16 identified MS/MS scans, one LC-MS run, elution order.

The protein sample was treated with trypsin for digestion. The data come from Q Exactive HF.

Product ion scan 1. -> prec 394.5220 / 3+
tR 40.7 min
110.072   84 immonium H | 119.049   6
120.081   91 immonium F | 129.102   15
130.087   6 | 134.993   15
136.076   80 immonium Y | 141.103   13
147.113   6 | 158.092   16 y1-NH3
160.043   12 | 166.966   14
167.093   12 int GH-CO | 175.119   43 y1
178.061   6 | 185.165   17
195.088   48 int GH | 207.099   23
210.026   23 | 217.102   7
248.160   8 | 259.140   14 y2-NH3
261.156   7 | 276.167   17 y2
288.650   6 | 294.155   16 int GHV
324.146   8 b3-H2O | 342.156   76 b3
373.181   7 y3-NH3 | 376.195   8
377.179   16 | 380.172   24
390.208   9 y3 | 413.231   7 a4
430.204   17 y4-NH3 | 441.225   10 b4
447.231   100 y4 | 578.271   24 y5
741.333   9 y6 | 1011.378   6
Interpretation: FGHVYMGNTR
Confidence: almost certain
Molecular formula: C52H76N16O14S
Error: -0.5 ppm
Matched intensity: 74%
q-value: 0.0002

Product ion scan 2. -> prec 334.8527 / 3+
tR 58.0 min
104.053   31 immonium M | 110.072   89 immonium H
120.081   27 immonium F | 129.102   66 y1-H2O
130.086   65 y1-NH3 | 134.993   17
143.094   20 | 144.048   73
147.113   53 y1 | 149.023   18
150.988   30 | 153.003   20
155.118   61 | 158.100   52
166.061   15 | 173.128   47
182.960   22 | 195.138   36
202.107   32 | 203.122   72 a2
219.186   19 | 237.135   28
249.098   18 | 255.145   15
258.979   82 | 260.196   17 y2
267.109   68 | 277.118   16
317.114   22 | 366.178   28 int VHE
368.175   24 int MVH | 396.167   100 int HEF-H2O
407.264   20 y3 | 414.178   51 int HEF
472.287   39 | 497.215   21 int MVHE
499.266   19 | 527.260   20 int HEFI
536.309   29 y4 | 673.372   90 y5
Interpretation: VMVHEFIK
Confidence: almost certain
Molecular formula: C47H75N11O11S
Error: -0.6 ppm
Matched intensity: 51%
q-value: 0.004

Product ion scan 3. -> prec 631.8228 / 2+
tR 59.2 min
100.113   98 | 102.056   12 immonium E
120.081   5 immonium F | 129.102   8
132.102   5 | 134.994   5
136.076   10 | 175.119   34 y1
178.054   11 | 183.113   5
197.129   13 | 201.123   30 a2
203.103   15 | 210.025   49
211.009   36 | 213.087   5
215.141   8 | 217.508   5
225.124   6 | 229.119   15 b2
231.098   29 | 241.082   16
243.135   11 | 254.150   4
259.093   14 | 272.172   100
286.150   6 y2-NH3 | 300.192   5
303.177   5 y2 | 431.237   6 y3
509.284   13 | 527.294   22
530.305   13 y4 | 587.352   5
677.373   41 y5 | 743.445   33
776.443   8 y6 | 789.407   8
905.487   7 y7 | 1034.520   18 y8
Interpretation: VEEEVFVQQR
Confidence: almost certain
Molecular formula: C55H87N15O19
Error: +0.6 ppm
Matched intensity: 27%
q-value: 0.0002

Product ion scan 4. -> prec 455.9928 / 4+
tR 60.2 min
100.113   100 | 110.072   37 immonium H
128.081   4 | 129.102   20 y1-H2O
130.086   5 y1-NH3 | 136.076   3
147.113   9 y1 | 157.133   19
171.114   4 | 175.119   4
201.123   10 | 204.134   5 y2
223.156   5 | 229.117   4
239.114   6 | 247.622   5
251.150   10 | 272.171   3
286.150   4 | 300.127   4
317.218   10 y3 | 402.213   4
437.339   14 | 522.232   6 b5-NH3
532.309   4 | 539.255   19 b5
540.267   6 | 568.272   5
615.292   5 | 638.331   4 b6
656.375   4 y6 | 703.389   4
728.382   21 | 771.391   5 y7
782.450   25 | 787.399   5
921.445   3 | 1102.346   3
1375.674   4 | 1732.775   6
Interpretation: KDGTHVVEALDTTHIGK
Confidence: highly likely
Molecular formula: C78H129N23O27
Error: -0.4 ppm
Matched intensity: 30%
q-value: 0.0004

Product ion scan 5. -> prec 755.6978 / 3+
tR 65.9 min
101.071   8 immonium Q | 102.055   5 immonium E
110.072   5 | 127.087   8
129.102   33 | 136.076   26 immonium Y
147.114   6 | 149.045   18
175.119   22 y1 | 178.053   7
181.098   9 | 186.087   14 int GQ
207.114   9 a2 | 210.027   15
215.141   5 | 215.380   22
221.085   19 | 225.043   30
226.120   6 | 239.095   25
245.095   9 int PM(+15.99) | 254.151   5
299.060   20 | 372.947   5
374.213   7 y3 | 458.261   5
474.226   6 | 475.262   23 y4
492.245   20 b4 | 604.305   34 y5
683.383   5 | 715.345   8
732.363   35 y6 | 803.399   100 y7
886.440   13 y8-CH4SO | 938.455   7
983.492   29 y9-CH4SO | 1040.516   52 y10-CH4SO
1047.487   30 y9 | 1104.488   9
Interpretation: AYKEELEGQLGPM(+15.99)AQETQAR
Confidence: highly likely
Molecular formula: C95H153N27O35S
Error: -1.2 ppm
Matched intensity: 61%
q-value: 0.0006

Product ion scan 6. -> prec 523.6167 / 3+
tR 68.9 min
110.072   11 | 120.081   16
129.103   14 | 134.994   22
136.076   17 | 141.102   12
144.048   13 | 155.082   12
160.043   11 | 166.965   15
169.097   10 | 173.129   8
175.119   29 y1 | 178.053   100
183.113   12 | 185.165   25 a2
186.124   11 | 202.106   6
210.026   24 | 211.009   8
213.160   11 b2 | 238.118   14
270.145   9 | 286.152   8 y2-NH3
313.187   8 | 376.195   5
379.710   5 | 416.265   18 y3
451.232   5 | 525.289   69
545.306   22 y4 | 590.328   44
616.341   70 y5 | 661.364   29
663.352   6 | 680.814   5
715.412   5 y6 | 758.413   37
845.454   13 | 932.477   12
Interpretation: VLAGPGASSNVAELQR
Confidence: highly likely
Molecular formula: C66H113N21O23
Error: -2.3 ppm
Matched intensity: 24%
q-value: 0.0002

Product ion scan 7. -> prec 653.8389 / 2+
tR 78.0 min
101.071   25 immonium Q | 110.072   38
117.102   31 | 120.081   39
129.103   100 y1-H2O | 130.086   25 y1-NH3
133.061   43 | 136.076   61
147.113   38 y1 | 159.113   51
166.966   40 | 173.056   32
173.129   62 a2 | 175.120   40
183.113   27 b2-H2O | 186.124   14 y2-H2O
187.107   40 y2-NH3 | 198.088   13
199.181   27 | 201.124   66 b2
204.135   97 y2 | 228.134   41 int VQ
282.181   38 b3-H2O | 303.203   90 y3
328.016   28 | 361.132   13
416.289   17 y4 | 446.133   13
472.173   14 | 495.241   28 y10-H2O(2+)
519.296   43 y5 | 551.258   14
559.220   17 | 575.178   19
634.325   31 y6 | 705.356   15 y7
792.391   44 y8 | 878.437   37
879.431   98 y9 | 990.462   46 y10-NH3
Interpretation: LSVQSSADCIVGK
Confidence: highly likely

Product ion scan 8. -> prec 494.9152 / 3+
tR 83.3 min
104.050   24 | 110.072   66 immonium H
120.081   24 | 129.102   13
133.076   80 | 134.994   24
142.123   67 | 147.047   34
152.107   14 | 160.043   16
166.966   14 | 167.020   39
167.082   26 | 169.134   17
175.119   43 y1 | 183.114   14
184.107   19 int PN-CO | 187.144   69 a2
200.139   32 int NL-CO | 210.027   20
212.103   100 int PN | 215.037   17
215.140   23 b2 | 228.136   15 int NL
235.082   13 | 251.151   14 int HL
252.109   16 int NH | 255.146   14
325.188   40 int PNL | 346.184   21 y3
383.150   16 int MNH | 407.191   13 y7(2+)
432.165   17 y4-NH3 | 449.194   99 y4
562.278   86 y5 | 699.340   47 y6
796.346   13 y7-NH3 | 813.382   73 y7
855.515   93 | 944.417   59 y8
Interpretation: ITPNLMNHLCGNR
Confidence: highly likely

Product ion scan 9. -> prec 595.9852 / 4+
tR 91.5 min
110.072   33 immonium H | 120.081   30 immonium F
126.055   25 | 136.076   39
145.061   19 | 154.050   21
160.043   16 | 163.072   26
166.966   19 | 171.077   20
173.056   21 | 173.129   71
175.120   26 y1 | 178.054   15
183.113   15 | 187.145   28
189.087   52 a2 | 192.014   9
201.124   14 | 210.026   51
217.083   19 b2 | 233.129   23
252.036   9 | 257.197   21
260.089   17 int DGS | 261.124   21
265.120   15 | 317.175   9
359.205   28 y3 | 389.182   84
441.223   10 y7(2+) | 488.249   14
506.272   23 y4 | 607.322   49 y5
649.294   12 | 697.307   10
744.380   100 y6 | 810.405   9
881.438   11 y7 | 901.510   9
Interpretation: SEDGSDCGDADFDWHHTFPSR
Confidence: highly likely

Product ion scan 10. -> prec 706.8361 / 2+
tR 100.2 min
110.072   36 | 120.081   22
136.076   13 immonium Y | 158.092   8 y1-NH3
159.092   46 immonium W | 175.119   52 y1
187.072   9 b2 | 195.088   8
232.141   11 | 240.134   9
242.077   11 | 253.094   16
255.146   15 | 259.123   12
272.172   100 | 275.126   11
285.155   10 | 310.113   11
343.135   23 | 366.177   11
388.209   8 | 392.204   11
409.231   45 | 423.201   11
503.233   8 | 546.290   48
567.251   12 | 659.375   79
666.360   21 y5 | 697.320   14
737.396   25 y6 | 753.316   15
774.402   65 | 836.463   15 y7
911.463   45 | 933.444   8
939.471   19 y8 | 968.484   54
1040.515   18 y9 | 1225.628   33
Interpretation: GEWTCVAYSQLR
Confidence: highly likely

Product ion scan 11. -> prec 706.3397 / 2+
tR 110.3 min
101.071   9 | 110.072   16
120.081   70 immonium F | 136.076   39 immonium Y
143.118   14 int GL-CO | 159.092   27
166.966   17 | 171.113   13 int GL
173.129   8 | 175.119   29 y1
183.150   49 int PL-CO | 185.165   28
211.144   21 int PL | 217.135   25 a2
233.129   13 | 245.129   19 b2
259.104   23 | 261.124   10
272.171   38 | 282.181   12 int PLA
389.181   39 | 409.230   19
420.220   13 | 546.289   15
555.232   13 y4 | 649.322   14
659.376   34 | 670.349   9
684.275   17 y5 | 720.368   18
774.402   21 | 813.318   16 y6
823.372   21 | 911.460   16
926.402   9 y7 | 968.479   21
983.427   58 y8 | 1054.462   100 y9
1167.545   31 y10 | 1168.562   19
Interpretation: FPLAGLEENYCR
Confidence: highly likely

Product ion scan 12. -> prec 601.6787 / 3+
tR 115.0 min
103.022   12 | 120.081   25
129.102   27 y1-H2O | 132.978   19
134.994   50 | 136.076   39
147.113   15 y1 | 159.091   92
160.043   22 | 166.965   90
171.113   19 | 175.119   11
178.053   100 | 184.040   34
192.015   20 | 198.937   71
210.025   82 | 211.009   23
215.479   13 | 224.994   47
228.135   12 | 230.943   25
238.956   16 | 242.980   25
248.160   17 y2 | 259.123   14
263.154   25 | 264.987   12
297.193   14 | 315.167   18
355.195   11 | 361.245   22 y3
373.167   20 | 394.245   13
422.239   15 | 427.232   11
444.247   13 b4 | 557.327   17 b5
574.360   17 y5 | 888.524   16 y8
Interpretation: KVESLTSAVNSLNVLTK
Confidence: highly likely
Molecular formula: C78H139N21O27
Error: -0.4 ppm
Matched intensity: 13%
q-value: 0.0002

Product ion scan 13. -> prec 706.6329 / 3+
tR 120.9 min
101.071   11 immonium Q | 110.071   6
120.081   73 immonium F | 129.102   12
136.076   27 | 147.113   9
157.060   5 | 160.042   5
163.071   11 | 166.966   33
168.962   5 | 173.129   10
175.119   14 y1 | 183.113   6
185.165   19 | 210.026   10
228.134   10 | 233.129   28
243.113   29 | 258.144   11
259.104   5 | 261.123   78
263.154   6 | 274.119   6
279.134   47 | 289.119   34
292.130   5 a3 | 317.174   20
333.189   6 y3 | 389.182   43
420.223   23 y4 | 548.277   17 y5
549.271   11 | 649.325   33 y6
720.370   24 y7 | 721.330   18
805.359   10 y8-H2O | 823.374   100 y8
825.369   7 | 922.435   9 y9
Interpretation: DGFGASGSCEVDAVCATQSGTR
Confidence: highly likely

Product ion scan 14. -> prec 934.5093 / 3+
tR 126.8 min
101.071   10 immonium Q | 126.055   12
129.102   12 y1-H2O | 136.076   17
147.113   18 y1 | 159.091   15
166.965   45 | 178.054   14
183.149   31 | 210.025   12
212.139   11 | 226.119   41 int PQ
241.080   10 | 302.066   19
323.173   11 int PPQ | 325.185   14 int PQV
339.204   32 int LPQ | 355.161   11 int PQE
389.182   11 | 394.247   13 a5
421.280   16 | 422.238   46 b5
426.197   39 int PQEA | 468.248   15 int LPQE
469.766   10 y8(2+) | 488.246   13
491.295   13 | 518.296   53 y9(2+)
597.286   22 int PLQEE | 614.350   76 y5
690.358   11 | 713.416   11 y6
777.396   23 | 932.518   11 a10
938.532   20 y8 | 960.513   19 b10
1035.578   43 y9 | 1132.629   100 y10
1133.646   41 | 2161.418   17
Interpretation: GGPPLPQEAIPLQEELPPPQVPIEQK
Confidence: highly likely
Molecular formula: C128H205N31O39
Error: +1.8 ppm
Matched intensity: 66%
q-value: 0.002

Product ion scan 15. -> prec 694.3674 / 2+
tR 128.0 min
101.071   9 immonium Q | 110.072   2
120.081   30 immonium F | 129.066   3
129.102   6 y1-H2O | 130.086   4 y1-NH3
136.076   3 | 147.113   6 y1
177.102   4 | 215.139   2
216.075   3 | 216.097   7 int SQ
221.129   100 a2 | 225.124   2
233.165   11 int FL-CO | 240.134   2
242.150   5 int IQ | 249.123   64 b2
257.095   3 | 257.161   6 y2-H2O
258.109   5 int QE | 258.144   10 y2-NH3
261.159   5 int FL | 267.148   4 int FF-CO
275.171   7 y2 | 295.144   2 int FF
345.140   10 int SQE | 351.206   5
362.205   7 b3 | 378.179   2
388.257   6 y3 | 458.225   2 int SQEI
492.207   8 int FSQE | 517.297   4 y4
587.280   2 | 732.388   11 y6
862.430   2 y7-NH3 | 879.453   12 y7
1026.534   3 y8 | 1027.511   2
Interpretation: TFLFFSQEIQK
Confidence: almost certain
Molecular formula: C67H98N14O18
Error: +1.4 ppm
Matched intensity: 91%
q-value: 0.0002

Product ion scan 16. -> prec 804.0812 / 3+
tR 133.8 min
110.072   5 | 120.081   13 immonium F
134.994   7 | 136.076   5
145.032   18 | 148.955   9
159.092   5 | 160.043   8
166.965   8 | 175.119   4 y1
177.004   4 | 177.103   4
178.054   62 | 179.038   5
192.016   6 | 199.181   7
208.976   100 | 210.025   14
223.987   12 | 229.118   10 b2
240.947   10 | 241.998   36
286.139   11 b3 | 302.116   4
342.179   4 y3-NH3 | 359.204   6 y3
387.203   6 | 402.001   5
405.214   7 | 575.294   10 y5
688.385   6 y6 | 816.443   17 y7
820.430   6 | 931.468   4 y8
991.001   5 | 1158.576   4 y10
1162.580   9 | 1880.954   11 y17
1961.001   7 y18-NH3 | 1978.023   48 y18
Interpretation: LDGFPPGRPSLDNLDQICLPSR
Confidence: highly likely